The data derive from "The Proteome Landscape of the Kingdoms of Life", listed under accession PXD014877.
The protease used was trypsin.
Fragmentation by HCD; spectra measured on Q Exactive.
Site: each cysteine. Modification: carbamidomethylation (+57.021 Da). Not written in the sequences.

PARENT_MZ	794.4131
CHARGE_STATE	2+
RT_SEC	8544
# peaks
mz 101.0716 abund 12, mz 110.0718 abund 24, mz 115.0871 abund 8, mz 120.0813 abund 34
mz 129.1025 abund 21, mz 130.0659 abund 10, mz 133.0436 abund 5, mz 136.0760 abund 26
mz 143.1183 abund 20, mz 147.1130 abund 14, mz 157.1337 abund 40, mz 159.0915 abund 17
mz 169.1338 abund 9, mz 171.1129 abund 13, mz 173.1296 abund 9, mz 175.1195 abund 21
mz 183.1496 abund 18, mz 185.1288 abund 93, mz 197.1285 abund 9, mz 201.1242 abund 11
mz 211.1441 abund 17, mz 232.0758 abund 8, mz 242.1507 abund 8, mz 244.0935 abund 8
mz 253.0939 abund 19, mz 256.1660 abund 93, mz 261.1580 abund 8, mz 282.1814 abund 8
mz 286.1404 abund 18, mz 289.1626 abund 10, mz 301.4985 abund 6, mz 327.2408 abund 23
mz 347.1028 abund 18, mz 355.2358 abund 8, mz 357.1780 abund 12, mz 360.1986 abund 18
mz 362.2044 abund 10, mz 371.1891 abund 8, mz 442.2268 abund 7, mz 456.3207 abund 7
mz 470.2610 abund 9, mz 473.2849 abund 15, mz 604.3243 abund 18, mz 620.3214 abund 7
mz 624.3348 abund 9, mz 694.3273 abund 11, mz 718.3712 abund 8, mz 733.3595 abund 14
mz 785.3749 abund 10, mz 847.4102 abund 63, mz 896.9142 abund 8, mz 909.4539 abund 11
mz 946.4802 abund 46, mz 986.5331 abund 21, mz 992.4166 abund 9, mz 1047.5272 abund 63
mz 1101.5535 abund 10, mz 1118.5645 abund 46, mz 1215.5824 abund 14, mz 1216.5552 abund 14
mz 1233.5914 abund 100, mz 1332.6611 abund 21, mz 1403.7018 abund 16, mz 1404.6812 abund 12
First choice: LAAVDATVNQ[+0.9840]MLANR
Conf.: 90%
Other candidates: LAAVDATVN[+0.9840]QMLANR - 10%
Same sequence; the site is what is uncertain.
Modified residues: deamidation on Q10 | Calculated mass: 1586.8086 Da | Precursor mass error: +1.9 ppm | Explained intensity: 65% | Cleavages seen: 12 of 14 | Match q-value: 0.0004
Annotation (first sequence):
1233.5914,y11
185.1288,b2
256.1660,b3
847.4102,y7
1047.5272,y9
1118.5645,y10
946.4802,y8
157.1337,a2
327.2408,a4
1332.6611,y12
175.1195,y1
143.1183,int. AV-CO
604.3243,y5
286.1404,int. AVD
360.1986,y3
1403.7018,y13
473.2849,y4
1215.5824,y11-H2O
1216.5552,y11-NH3
171.1129,int. AV
357.1780,int. AAVD
201.1242,int. TV
289.1626,y2
470.2610,b5
624.3348,b7-H2O
173.1296,int. TV-CO
242.1507,int. AAV
244.0935,int. NQ[+0.9840]
355.2358,b4